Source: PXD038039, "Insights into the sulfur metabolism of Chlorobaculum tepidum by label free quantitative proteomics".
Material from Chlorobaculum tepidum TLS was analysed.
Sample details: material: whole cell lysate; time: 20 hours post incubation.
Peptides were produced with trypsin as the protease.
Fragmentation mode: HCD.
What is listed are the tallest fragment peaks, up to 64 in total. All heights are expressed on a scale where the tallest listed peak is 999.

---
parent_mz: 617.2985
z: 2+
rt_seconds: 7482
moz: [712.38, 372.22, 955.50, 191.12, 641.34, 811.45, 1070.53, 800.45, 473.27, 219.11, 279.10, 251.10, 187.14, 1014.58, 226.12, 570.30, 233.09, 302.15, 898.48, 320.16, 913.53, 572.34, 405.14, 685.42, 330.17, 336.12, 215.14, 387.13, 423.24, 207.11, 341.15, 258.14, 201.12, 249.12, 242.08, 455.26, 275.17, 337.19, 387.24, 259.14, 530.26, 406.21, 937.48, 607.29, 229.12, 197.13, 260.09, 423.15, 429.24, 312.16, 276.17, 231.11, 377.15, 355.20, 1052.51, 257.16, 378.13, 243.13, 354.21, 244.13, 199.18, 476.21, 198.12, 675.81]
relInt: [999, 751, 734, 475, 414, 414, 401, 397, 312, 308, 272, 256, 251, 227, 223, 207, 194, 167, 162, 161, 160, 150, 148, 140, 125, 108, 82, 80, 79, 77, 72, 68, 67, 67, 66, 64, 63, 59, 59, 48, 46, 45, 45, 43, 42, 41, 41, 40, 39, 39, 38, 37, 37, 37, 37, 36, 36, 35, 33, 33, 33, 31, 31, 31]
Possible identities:
#1 YDGSVAAFFTR (prob. 0.99)
Modified residues: none | Monoisotopic mass: 1232.5826 Da | Mass error: -0.1 ppm | Matched intensity: 50% | Backbone bonds with an ion: 9 of 10 | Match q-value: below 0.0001 | From protein: Esterase (CT1208, Q8KD47) | Position in protein: 192-202 | Precursor neutral mass: 1232.582 Da | Residues whose order the peaks leave open: T10-R11
Explained peaks:
276.17  y2+
423.24  y3+
570.30  y4+
641.34  y5+
712.38  y6+
811.45  y7+
898.48  y8+
955.50  y9+
1070.53  y10+
279.10  b2+
336.12  b3+
423.15  b4+
259.14  y2-NH3+
406.21  y3-NH3+
937.48  y9-H2O+
1052.51  y10-H2O+
405.14  b4-H2O+
251.10  a2+
226.12  int(GSV-H2O)
231.11  int(FT-H2O)
242.08  int(DGS-H2O)
244.13  int(GSV)
249.12  int(FT)
258.14  int(SVA)
260.09  int(DGS)
Another precursor seems to contribute: AFTLDIVTPQK [z=2] - b2+ 219.11, y2+ 275.17, b3+ 320.16, y3+ 372.22, y4+ 473.27, y5+ 572.34, y6+ 685.42, y7+ 800.45, y8+ 913.53, y9+ 1014.58